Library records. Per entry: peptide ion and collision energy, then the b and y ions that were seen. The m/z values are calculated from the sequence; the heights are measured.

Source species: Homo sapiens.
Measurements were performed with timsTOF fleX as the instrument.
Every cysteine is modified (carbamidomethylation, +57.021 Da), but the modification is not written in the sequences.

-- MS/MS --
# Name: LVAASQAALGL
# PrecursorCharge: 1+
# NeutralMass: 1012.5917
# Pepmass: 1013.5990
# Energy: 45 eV
444.282: 0.121 (y5); 570.325: 0.172 (b6); 572.340: 0.256 (y6); 641.362: 0.574 (b7)
659.372: 0.091 (y7); 712.399: 0.345 (b8); 730.409: 0.241 (y8); 801.446: 0.204 (y9)
825.483: 1.000 (b9); 882.504: 0.167 (b10); 900.515: 0.158 (y10)

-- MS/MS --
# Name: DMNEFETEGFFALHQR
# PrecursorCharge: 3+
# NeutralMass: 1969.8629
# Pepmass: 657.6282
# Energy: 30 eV
247.075: 0.387 (b2); 440.236: 0.533 (y3); 490.160: 0.679 (b4); 553.320: 0.401 (y4)
603.307: 1.000 (y10^2+); 624.358: 0.503 (y5); 637.229: 0.555 (b5); 667.828: 0.971 (y11^2+)
741.362: 0.708 (y12^2+); 771.426: 0.350 (y6); 805.884: 0.745 (y13^2+); 862.905: 0.613 (y14^2+)
918.494: 0.401 (y7); 975.516: 0.423 (y8); 996.362: 0.299 (b8); 1104.558: 0.474 (y9)
1205.606: 0.153 (y10); 1334.649: 0.175 (y11); 1610.760: 0.540 (y13)

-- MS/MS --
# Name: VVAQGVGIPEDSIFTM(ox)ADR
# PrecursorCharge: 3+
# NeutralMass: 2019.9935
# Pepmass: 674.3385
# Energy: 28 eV
378.671: 0.422 (y6^2+); 398.240: 0.346 (b4); 455.261: 0.378 (b5); 478.729: 0.330 (y8^2+)
508.218: 0.454 (y4); 554.330: 0.503 (b6); 609.266: 0.324 (y5); 611.351: 0.519 (b7)
649.290: 0.616 (y11^2+); 724.435: 1.000 (b8); 756.334: 0.875 (y6); 869.419: 0.524 (y7)
911.936: 0.216 (y17^2+); 950.531: 0.768 (b10); 956.451: 0.141 (y8); 1071.478: 0.195 (y9)
1152.589: 0.265 (b12); 1200.520: 0.265 (y10); 1265.674: 0.141 (b13); 1297.573: 0.232 (y11)